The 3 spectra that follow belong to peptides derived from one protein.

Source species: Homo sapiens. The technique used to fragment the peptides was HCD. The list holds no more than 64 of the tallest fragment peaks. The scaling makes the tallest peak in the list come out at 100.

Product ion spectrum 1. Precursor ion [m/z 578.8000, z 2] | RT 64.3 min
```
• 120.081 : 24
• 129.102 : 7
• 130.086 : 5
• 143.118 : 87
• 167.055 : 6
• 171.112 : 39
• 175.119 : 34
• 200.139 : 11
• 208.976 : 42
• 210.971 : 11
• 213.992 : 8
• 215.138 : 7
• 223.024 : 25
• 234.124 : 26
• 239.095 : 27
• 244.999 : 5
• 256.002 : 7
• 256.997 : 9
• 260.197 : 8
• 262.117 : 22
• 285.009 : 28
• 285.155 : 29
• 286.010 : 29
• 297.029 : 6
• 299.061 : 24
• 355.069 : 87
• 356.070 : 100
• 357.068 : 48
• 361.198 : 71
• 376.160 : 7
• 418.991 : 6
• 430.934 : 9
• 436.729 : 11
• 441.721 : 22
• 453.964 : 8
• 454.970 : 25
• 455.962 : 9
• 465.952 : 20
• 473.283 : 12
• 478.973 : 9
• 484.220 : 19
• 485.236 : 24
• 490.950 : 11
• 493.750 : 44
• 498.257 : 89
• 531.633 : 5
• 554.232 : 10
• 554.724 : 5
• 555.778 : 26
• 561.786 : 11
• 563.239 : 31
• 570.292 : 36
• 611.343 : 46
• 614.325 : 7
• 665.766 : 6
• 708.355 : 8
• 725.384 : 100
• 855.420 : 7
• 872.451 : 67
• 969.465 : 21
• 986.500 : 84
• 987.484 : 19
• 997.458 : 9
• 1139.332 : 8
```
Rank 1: GLNFNLHWR
How sure: strong
Competing matches: none
What each peak is:
```
• 120.081 : 24 [imm F]
• 129.102 : 7 [n/a]
• 130.086 : 5 [n/a]
• 143.118 : 87 [a2]
• 167.055 : 6 [n/a]
• 171.112 : 39 [b2]
• 175.119 : 34 [y1]
• 200.139 : 11 [n/a]
• 208.976 : 42 [n/a]
• 210.971 : 11 [n/a]
• 213.992 : 8 [n/a]
• 215.138 : 7 [n/a]
• 223.024 : 25 [n/a]
• 234.124 : 26 [int. NF-CO]
• 239.095 : 27 [n/a]
• 244.999 : 5 [n/a]
• 256.002 : 7 [n/a]
• 256.997 : 9 [n/a]
• 260.197 : 8 [n/a]
• 262.117 : 22 [int. NF]
• 285.009 : 28 [n/a]
• 285.155 : 29 [b3]
• 286.010 : 29 [n/a]
• 297.029 : 6 [n/a]
• 299.061 : 24 [n/a]
• 355.069 : 87 [n/a]
• 356.070 : 100 [n/a]
• 357.068 : 48 [n/a]
• 361.198 : 71 [y2]
• 376.160 : 7 [int. NFN]
• 418.991 : 6 [n/a]
• 430.934 : 9 [n/a]
• 436.729 : 11 [y6++]
• 441.721 : 22 [n/a]
• 453.964 : 8 [n/a]
• 454.970 : 25 [n/a]
• 455.962 : 9 [n/a]
• 465.952 : 20 [n/a]
• 473.283 : 12 [n/a]
• 478.973 : 9 [n/a]
• 484.220 : 19 [n/a]
• 485.236 : 24 [y7-NH3++]
• 490.950 : 11 [n/a]
• 493.750 : 44 [y7++]
• 498.257 : 89 [y3]
• 531.633 : 5 [n/a]
• 554.232 : 10 [n/a]
• 554.724 : 5 [n/a]
• 555.778 : 26 [n/a]
• 561.786 : 11 [n/a]
• 563.239 : 31 [n/a]
• 570.292 : 36 [parent-NH3++]
• 611.343 : 46 [y4]
• 614.325 : 7 [n/a]
• 665.766 : 6 [n/a]
• 708.355 : 8 [y5-NH3]
• 725.384 : 100 [y5]
• 855.420 : 7 [y6-NH3]
• 872.451 : 67 [y6]
• 969.465 : 21 [y7-NH3]
• 986.500 : 84 [y7]
• 987.484 : 19 [n/a]
• 997.458 : 9 [n/a]
• 1139.332 : 8 [n/a]
```

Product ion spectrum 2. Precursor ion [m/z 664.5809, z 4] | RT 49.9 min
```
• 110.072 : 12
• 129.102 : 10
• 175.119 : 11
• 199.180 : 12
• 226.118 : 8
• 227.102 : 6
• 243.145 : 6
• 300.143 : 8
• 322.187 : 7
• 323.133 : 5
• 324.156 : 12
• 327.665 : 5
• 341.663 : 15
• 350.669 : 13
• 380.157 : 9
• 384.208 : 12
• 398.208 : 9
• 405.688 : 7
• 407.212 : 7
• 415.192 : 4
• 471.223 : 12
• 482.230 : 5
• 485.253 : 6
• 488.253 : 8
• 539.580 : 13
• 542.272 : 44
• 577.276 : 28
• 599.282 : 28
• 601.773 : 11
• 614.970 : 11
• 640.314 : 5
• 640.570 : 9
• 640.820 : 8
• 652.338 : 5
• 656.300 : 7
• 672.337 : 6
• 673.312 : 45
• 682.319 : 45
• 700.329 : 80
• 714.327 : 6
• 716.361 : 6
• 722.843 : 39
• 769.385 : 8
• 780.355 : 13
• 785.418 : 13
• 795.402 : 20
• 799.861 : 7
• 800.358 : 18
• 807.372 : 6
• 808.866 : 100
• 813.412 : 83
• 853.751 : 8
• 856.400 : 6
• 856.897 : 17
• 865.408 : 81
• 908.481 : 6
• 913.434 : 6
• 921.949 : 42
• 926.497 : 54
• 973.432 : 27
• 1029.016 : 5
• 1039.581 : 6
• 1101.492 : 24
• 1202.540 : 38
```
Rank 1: PPEFQTIIIGDNKTQYHMGYFR
How sure: very strong
Competing matches: none
What each peak is:
```
• 110.072 : 12 [imm H]
• 129.102 : 10 [n/a]
• 175.119 : 11 [y1]
• 199.180 : 12 [n/a]
• 226.118 : 8 [n/a]
• 227.102 : 6 [int. PE]
• 243.145 : 6 [int. NK]
• 300.143 : 8 [n/a]
• 322.187 : 7 [y2]
• 323.133 : 5 [n/a]
• 324.156 : 12 [b3]
• 327.665 : 5 [n/a]
• 341.663 : 15 [n/a]
• 350.669 : 13 [n/a]
• 380.157 : 9 [n/a]
• 384.208 : 12 [n/a]
• 398.208 : 9 [n/a]
• 405.688 : 7 [y6++]
• 407.212 : 7 [n/a]
• 415.192 : 4 [int. GDNK]
• 471.223 : 12 [b4]
• 482.230 : 5 [y11+++]
• 485.253 : 6 [y3]
• 488.253 : 8 [n/a]
• 539.580 : 13 [y13+++]
• 542.272 : 44 [y4]
• 577.276 : 28 [y14+++]
• 599.282 : 28 [b5]
• 601.773 : 11 [y9++]
• 614.970 : 11 [y15+++]
• 640.314 : 5 [y21++++]
• 640.570 : 9 [y21++++ 13C]
• 640.820 : 8 [y21++++ 13C2]
• 652.338 : 5 [n/a]
• 656.300 : 7 [n/a]
• 672.337 : 6 [a6]
• 673.312 : 45 [y5]
• 682.319 : 45 [b6-H2O]
• 700.329 : 80 [b6]
• 714.327 : 6 [y11-NH3++]
• 716.361 : 6 [int. PEFQTI]
• 722.843 : 39 [y11++]
• 769.385 : 8 [n/a]
• 780.355 : 13 [y12++]
• 785.418 : 13 [a7]
• 795.402 : 20 [b7-H2O]
• 799.861 : 7 [y13-H2O++]
• 800.358 : 18 [y13-NH3++]
• 807.372 : 6 [n/a]
• 808.866 : 100 [y13++]
• 813.412 : 83 [b7]
• 853.751 : 8 [n/a]
• 856.400 : 6 [y14-H2O++]
• 856.897 : 17 [y14-NH3++]
• 865.408 : 81 [y14++]
• 908.481 : 6 [b8-H2O]
• 913.434 : 6 [y15-NH3++]
• 921.949 : 42 [y15++]
• 926.497 : 54 [b8]
• 973.432 : 27 [y7]
• 1029.016 : 5 [y17++]
• 1039.581 : 6 [b9]
• 1101.492 : 24 [y8]
• 1202.540 : 38 [y9]
```

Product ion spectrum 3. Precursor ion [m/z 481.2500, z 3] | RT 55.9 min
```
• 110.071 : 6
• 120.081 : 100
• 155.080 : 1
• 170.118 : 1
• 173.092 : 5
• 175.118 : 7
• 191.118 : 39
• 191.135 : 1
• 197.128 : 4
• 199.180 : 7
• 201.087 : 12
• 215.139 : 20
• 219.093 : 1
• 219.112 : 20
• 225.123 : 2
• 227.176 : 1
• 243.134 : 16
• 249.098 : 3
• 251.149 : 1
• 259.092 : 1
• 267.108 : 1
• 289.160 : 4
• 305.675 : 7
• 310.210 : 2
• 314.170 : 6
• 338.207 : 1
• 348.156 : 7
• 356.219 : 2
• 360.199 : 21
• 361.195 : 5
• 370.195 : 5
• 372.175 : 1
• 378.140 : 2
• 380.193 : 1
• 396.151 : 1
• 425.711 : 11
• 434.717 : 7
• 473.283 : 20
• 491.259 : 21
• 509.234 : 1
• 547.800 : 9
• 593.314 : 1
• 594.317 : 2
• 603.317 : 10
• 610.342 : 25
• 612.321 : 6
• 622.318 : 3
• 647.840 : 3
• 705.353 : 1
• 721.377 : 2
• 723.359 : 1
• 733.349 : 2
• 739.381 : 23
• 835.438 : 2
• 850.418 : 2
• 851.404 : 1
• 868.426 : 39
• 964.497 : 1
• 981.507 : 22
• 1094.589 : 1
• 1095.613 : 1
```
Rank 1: FAEIIEEHLANR
How sure: strong
Competing matches: none
What each peak is:
```
• 110.071 : 6 [imm H]
• 120.081 : 100 [imm F]
• 155.080 : 1 [n/a]
• 170.118 : 1 [n/a]
• 173.092 : 5 [int. AE-CO]
• 175.118 : 7 [y1]
• 191.118 : 39 [a2]
• 191.135 : 1 [n/a]
• 197.128 : 4 [n/a]
• 199.180 : 7 [int. II-CO]
• 201.087 : 12 [int. AE]
• 215.139 : 20 [int. EI-CO]
• 219.093 : 1 [n/a]
• 219.112 : 20 [b2]
• 225.123 : 2 [int. EI-H2O]
• 227.176 : 1 [int. II]
• 243.134 : 16 [int. EI]
• 249.098 : 3 [int. EH-H2O]
• 251.149 : 1 [int. HL]
• 259.092 : 1 [int. EE]
• 267.108 : 1 [int. EH]
• 289.160 : 4 [y2]
• 305.675 : 7 [y5++]
• 310.210 : 2 [n/a]
• 314.170 : 6 [int. AEI]
• 338.207 : 1 [int. EII-H2O]
• 348.156 : 7 [b3]
• 356.219 : 2 [int. EII]
• 360.199 : 21 [y3]
• 361.195 : 5 [y6-H2O++]
• 370.195 : 5 [y6++]
• 372.175 : 1 [int. IEE]
• 378.140 : 2 [int. EEH-H2O]
• 380.193 : 1 [int. EHL]
• 396.151 : 1 [int. EEH]
• 425.711 : 11 [y7-H2O++]
• 434.717 : 7 [y7++]
• 473.283 : 20 [y4]
• 491.259 : 21 [y8++]
• 509.234 : 1 [int. IEEH]
• 547.800 : 9 [y9++]
• 593.314 : 1 [y5-NH3]
• 594.317 : 2 [n/a]
• 603.317 : 10 [y10-H2O++]
• 610.342 : 25 [y5]
• 612.321 : 6 [y10++]
• 622.318 : 3 [n/a]
• 647.840 : 3 [y11++]
• 705.353 : 1 [n/a]
• 721.377 : 2 [y6-H2O]
• 723.359 : 1 [n/a]
• 733.349 : 2 [n/a]
• 739.381 : 23 [y6]
• 835.438 : 2 [n/a]
• 850.418 : 2 [y7-H2O]
• 851.404 : 1 [y7-NH3]
• 868.426 : 39 [y7]
• 964.497 : 1 [n/a]
• 981.507 : 22 [y8]
• 1094.589 : 1 [y9]
• 1095.613 : 1 [n/a]
```

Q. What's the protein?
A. Histone PARylation factor 1 (HPF1, Q9NWY4).

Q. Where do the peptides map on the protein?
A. GLNFNLHWR (99-107), PPEFQTIIIGDNKTQYHMGYFR (112-133), FAEIIEEHLANR (325-336).

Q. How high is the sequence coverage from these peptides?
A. Residue count: 43 covered of 346 total (12%).